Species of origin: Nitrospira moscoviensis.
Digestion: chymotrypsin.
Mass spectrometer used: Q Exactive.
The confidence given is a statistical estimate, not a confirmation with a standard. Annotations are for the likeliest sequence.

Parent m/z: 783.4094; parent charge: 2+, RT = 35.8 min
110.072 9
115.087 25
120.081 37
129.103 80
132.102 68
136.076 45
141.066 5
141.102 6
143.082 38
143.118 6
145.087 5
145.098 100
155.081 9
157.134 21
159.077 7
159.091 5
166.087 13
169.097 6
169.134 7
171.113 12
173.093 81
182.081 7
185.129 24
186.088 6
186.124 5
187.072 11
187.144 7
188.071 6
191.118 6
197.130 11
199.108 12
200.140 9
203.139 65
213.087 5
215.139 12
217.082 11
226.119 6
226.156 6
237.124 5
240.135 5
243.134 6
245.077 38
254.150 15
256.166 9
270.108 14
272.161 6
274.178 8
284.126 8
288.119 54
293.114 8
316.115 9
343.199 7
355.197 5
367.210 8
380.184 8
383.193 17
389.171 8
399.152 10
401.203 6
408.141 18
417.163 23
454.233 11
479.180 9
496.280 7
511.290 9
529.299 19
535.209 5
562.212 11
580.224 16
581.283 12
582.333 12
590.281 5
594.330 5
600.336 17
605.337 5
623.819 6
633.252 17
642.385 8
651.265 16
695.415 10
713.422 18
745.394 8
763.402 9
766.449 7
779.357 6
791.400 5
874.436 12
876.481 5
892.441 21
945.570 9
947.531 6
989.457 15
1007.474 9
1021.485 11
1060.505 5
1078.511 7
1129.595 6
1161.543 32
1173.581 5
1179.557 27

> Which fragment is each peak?
AA-CO internal 115.087, y1+ 132.102, imm Y 136.076, GT-H2O internal 141.066, AA internal 143.082, a2+ 145.098, b2-H2O+ 155.081, GT internal 159.077, b2+ 173.093, y2-H2O+ 185.129, AD internal 187.072, TL-CO internal 187.144, TL-H2O internal 197.130, AK internal 200.140, y2+ 203.139, TL internal 215.139, DE-CO internal 217.082, LE internal 243.134, DE internal 245.077, GTL-H2O internal 254.150, y3-H2O+ 256.166, b3-H2O+ 270.108, GTL internal 272.161, y3+ 274.178, b3+ 288.119, EY internal 293.114, ADE internal 316.115, GTLA internal 343.199, b4-H2O+ 399.152, LEGT internal 401.203, DEY internal 408.141, b4+ 417.163, ADEY internal 479.180, b5-H2O+ 562.212, b5+ 580.224, b11++ 590.281, b6-H2O+ 633.252, b6+ 651.265, b7+ 779.357, b8-H2O+ 874.436, b8+ 892.441, b9+ 1021.485, b10-H2O+ 1060.505, b10+ 1078.511, b11-H2O+ 1161.543, b11+ 1179.557

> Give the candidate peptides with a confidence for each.
TADEYAKLEGTLAAL
Est. probability: 0.99

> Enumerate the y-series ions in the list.
y1, y2 and y3.

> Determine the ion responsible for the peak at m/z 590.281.
Identity of m/z 590.281: b11++ - the first 11 residues (TADEYAKLEGT), charge 2+.

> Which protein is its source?
DUF4398 domain-containing protein (NITMOv2_0279, A0A0K2G6Y9), residues 48 to 62.

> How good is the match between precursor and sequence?
We calculate m/z 783.4065, so the error is +3.7 ppm.